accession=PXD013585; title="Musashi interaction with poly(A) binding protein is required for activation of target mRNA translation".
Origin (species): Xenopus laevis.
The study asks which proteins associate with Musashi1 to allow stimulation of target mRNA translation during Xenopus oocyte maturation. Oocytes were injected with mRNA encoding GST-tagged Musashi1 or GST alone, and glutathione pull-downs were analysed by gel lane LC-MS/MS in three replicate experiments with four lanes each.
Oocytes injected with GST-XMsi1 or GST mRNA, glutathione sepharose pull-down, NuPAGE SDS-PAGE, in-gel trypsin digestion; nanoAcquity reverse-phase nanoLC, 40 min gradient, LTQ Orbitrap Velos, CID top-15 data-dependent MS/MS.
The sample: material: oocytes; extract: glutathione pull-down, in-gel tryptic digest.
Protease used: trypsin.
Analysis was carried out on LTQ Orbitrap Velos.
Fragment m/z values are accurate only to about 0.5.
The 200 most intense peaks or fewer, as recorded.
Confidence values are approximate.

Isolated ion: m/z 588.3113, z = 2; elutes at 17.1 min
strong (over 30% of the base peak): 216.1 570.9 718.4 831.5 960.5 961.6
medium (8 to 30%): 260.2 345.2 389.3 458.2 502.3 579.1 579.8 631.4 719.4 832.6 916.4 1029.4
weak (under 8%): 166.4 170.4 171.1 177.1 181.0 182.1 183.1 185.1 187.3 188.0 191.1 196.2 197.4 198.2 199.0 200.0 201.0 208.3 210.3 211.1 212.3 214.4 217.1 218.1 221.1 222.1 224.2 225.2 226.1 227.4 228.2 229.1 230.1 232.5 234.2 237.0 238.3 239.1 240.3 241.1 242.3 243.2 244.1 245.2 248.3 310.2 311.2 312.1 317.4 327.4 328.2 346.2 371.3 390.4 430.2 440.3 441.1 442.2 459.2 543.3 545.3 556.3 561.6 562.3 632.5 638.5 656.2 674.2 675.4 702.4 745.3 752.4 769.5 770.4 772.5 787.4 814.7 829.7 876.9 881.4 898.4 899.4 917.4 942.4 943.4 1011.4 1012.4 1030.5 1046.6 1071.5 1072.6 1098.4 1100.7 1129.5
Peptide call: SQELSEIEIK (prob. 99%)
PTMs: none
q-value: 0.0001
Observed mass: 1174.608 Da
Order taken from the database: S1-Q2
Ions assigned:
198.2	b2-H2O
199.0	b2-NH3
216.1	b2
260.2	y2
328.2	b3-NH3
345.2	b3
371.3	y3-H2O
389.3	y3
390.4	y3+i
430.2	a4
440.3	b4-H2O
441.1	b4-NH3
458.2	b4
459.2	b4+i
502.3	y4
545.3	b5
579.1	parent-H2O^2
631.4	y5
632.5	y5+i
656.2	b6-H2O
674.2	b6
675.4	b6+i
718.4	y6
719.4	y6+i
769.5	b7-H2O
770.4	b7-NH3
787.4	b7
831.5	y7
832.6	y7+i
898.4	b8-H2O
916.4	b8
917.4	b8+i
960.5	y8
961.6	y8+i
1011.4	b9-H2O
1029.4	b9
1030.5	b9+i